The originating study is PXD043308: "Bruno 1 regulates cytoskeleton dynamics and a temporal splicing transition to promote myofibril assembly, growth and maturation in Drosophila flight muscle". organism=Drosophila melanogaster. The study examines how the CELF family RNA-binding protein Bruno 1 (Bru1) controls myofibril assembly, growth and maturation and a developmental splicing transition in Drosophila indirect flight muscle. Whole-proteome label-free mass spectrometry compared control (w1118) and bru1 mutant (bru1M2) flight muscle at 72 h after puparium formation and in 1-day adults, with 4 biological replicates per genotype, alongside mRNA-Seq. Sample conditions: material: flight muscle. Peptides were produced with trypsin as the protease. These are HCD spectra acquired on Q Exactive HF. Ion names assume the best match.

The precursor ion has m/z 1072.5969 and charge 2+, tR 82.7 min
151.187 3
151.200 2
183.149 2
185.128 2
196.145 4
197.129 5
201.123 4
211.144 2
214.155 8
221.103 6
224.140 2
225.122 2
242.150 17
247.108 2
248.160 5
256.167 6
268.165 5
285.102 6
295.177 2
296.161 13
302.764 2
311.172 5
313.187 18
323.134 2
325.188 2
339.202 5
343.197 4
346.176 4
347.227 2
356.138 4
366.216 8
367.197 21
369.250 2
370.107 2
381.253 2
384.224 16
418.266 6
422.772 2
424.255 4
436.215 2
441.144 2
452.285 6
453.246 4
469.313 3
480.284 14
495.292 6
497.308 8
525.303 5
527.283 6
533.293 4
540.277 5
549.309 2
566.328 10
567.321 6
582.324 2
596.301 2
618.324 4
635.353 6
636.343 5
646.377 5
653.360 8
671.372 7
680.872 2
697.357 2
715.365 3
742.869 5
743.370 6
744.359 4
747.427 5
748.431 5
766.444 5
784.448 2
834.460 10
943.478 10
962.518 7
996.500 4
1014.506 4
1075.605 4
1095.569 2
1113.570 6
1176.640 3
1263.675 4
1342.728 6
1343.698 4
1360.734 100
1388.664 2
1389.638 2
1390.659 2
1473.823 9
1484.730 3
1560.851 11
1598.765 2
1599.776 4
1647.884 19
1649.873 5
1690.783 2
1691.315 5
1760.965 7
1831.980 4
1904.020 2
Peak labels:
- 1360.73: y13
- 367.20: b4-NH3
- 1647.88: y16
- 313.19: b3
- 242.15: b2
- 384.22: b4
- 480.28: b5-NH3
- 296.16: b3-NH3
- 1560.85: y15
- 834.46: y8
- 566.33: b6-H2O
- 1473.82: y14
- 653.36: b7-H2O
- 214.16: a2
- 366.22: b4-H2O
- 497.31: b5
- 962.52: y9
- 1760.97: y17
- 671.37: b7
- 256.17: LAA internal
- 1342.73: y13-H2O
- 418.27: y4
- 527.28: PSTIQ internal
- 567.32: b6-NH3
- 248.16: y2
- 766.44: b8-H2O
- 747.43: y7
- 646.38: y6
- 533.29: y5
- 1263.68: y12
- 1343.70: y13-NH3
- 1075.61: y10
- 201.12: LS internal
- 343.20: TIQ internal
- 469.31: a5
- 1176.64: y11
- 211.14: LP internal
- 295.18: b3-H2O
- 784.45: b8
- 183.15: LP-CO internal
- 325.19: TIQ-H2O internal
- 224.14: b2-H2O
- 680.87: y13++
- 369.25: LAAL internal
- 347.23: y3
- 185.13: LA internal
- 225.12: b2-NH3
Putative peptide: QLAALSSLPSTIQSTLDAVTK
Assignment confidence: 99%
Other possibilities: nothing close
Mods: none
Formula: C93H162N24O33
Precursor mass error: +2.6 ppm
Matched intensity: 68%
Bond coverage: 18 of 20
Order not shown by the fragments: Q1-L2, T20-K21